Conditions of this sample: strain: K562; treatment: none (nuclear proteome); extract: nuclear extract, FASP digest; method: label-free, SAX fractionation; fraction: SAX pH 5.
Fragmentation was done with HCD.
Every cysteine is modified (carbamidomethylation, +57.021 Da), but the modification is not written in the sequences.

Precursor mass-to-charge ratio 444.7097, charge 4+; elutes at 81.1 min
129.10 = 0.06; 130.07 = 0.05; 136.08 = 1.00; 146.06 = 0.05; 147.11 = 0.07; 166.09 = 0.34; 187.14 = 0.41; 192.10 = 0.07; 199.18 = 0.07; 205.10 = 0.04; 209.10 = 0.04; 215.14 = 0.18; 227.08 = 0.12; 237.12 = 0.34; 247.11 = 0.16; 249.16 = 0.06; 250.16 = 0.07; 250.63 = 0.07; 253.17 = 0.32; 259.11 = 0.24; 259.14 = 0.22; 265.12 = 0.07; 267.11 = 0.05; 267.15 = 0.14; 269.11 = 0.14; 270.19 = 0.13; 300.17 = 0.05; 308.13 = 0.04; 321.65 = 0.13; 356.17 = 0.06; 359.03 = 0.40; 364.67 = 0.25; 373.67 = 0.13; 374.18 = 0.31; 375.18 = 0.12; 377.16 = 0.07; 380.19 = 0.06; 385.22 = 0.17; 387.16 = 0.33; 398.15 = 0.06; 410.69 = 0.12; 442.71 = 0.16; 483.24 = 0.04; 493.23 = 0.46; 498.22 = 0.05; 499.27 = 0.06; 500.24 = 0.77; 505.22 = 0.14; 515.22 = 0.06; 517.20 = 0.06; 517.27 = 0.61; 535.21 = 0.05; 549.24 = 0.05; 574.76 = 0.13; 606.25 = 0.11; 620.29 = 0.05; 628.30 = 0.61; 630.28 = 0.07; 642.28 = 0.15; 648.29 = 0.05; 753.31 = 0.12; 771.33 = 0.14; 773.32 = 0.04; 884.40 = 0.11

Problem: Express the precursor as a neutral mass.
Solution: Subtract 1.00728 from the m/z and multiply the result by 4: 1774.810 Da.

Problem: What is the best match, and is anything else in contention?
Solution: LRDDQYTLEHMHAF [0.99]

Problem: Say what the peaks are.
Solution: y1 166.09; y2 237.12; y3 374.18; y4 505.22; y5 642.28; y5^2 321.65; y6 771.33; y7 884.40; y7^2 442.71; y8^2 493.23; y9^2 574.76; b2 270.19; b3 385.22; b4 500.24; b4^2 250.63; b5 628.30; y3-H2O 356.17; y6-H2O 753.31; y6-H2O^2 377.16; y10-NH3^2 630.28; b2-NH3 253.17; int. TL-CO 187.14; int. HA 209.10; int. TL 215.14; int. YT-H2O 247.11; int. YT 265.12; int. EH 267.11; int. HM 269.11; int. LEH 380.19; int. RDD 387.16; int. EHM 398.15; int. RDDQ 515.22; int. EHMH 535.21; imm(Y) 136.08

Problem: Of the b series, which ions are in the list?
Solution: b2, b3, b4 and b5.

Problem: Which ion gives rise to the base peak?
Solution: The peak at m/z 136.08 comes from imm(Y), that is, the immonium ion of tyrosine.